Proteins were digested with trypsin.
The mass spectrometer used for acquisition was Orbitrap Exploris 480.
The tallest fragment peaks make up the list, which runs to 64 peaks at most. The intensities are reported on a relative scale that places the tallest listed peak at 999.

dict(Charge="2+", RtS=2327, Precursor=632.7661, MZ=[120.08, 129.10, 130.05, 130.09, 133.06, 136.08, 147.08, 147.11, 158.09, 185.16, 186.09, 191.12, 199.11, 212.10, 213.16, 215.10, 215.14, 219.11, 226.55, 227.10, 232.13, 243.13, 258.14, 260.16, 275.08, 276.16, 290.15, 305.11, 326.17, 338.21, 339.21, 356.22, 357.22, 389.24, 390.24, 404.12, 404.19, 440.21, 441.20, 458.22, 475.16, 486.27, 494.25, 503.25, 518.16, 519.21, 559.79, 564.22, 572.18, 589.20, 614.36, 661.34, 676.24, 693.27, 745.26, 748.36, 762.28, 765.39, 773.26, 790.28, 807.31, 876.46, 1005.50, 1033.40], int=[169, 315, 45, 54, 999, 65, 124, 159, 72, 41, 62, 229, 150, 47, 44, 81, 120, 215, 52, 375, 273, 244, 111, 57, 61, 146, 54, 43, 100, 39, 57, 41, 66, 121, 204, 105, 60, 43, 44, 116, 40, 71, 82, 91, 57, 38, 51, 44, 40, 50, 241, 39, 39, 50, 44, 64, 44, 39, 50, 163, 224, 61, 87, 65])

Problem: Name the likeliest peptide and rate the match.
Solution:
1) AFANC[+57.0215]ENPEVN (prob. 99%)

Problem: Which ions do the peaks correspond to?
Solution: 120.08 = immonium F | 133.06 = y1 | 191.12 = a2 | 215.10 = y2-NH3 | 219.11 = b2 | 232.13 = y2 | 290.15 = b3 | 326.17 = internal PEV | 404.12 = internal NC[+57.0215]E | 404.19 = b4 | 440.21 = y4-H2O | 441.20 = y4-NH3 | 475.16 = internal ANC[+57.0215]E | 564.22 = b5 | 676.24 = b6-NH3 | 693.27 = b6 | 790.28 = b7-NH3 | 807.31 = b7 | 1033.40 = b9

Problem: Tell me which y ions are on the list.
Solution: y1 and y2.